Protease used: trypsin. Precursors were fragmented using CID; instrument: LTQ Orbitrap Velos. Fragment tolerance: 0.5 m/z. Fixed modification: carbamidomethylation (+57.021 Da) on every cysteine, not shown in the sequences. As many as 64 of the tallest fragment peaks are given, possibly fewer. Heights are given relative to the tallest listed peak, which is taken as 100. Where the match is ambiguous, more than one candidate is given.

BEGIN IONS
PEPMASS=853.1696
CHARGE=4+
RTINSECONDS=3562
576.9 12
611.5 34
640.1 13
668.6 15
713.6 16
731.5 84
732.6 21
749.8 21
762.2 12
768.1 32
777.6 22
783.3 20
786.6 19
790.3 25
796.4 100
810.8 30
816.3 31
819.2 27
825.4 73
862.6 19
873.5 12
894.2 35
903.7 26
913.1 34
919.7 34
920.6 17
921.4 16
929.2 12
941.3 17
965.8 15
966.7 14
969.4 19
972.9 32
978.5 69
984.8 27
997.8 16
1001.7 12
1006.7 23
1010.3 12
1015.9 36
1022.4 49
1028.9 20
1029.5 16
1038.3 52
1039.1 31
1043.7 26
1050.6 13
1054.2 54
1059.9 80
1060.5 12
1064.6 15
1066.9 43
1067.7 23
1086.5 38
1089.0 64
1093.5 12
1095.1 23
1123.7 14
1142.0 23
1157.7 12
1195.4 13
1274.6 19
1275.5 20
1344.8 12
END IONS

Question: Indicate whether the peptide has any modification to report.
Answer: No, there is none to report.

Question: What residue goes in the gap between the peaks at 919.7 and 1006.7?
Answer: Gap of 87.0 observed, consistent with residue mass 87.0 for serine (S).

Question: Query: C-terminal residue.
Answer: K, that is, lysine.

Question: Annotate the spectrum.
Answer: b10^2 or y13^2 (611.5) | y14^2 or b11^2 (640.1) | b12^2 or y7-H2O (713.6) | y7 (731.5) | y7 M+1 (732.6) | y8 (862.6) | b27^3 (913.1) | y9 (919.7) | y9 M+1 (920.6) | y20^2 or b16-H2O^2 (929.2) | y10 (1006.7) | b18^2 (1038.3) | b31^3 (1059.9) | y22^2 or b19^2 (1066.9) | b9 (1093.5) | b20^2 or y23^2 (1095.1) | b21^2 (1123.7) | b25^2 (1274.6)

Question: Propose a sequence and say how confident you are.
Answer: KEAESCDCLQGFQIAHSLGGGTGSGMGTLLISK, 90%

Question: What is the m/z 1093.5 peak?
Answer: mz=1093.5; ion=b9; description=the first 9 residues (KEAESCDCL), charge 1+

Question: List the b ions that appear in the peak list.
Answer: b9, b18, b21, b25, b27 and b31.

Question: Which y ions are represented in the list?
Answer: y7, y8, y9 and y10.